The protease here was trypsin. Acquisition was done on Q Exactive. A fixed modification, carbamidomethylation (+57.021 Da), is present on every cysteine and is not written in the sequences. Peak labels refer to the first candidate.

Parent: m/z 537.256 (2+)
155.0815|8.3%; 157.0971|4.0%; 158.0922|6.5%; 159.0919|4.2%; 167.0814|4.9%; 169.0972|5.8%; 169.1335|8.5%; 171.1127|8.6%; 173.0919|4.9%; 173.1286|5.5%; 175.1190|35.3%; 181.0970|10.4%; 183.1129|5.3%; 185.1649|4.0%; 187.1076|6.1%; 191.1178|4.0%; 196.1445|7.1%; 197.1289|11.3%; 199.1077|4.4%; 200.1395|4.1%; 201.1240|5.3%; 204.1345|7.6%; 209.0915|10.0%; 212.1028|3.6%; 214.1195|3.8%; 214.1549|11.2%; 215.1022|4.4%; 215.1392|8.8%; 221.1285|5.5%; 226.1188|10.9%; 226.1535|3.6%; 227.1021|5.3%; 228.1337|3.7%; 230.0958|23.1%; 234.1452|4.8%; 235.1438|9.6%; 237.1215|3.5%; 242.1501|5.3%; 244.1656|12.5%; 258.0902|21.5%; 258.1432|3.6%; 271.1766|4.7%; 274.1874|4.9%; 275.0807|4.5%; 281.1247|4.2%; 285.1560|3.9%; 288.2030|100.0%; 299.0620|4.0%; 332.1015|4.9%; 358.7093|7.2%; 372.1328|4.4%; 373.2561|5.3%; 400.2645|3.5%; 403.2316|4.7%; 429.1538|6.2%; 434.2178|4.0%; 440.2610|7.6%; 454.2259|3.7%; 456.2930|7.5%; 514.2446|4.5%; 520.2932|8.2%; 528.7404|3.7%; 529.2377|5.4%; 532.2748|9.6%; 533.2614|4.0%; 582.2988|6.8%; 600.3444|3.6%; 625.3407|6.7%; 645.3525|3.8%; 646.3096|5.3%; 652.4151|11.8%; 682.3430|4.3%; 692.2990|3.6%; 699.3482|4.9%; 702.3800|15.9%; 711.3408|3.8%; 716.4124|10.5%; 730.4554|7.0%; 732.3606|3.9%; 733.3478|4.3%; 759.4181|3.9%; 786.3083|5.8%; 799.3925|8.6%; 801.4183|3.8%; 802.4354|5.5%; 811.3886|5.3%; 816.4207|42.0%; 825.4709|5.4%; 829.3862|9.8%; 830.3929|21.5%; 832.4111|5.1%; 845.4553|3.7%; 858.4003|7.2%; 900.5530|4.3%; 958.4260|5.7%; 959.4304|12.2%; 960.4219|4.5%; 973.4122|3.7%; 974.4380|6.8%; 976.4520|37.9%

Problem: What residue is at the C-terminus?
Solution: Arginine, written R.

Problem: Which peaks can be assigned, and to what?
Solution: 175.1190 = y1, 288.2030 = y2, 403.2316 = y3, 532.2748 = y4, 645.3525 = y5, 702.3800 = y6, 816.4207 = y7, 976.4520 = y8, 258.0902 = b2, 372.1328 = b3, 429.1538 = b4, 786.3083 = b7, 158.0922 = y1-NH3, 271.1766 = y2-NH3, 799.3925 = y7-NH3, 959.4304 = y8-NH3, 230.0958 = a2, 528.7404 = parent-NH3²⁺, 171.1127 = int GI, 275.0807 = int CN, 285.1560 = int NGI, 332.1015 = int CNG

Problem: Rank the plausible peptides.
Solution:
- PCNGIEDIR	0.99

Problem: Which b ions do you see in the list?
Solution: b2, b3, b4 and b7.

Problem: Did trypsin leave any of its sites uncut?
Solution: No site was missed.

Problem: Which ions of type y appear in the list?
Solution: y1, y2, y3, y4, y5, y6, y7 and y8.

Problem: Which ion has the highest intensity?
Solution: The signal at m/z 288.2030 corresponds to y2, namely the last 2 residues (IR), charge 1+.